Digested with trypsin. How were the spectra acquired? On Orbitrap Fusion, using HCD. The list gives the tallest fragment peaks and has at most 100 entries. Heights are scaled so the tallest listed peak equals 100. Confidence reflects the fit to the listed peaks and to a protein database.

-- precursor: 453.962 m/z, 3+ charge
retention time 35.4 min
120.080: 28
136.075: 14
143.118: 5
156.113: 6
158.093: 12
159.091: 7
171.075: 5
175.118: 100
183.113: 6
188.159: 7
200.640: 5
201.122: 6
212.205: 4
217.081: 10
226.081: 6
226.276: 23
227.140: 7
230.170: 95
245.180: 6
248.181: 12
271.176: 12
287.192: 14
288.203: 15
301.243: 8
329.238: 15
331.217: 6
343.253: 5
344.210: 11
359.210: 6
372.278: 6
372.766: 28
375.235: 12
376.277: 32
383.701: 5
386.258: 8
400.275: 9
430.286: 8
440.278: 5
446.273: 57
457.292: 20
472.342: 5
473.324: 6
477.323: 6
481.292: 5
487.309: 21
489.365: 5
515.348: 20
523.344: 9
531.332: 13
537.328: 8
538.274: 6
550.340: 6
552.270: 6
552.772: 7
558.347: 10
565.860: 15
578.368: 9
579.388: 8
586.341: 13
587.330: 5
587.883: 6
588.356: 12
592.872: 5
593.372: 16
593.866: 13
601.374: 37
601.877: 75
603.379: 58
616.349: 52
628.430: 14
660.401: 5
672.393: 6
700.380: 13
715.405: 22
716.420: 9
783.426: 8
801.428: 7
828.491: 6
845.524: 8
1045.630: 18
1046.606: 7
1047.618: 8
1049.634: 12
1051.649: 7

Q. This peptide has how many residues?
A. Its length is 8 residues.

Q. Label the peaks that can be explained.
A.
175.118: y1 +R
372.766: y4++ +VLK(tmt)
287.192: b1 +(tmt)-G
400.275: b2 +I
487.309: b3 +S
616.349: b4 +E
715.405: b5 +V
828.491: b6 +L
158.093: y1-NH3
515.348: y2-NH3
628.430: y3-NH3
372.278: a2
588.356: a4
230.170: intact tag

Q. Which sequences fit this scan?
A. (tmt)-GISEVLK(tmt)R
Certainty: 99%
Lower-ranked matches: n/a

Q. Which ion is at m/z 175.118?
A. It is y1 at m/z 175.118: the last residue (R), charge 1+.

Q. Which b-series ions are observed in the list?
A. b1, b2, b3, b4, b5 and b6.

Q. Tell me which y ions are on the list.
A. y1 and y4.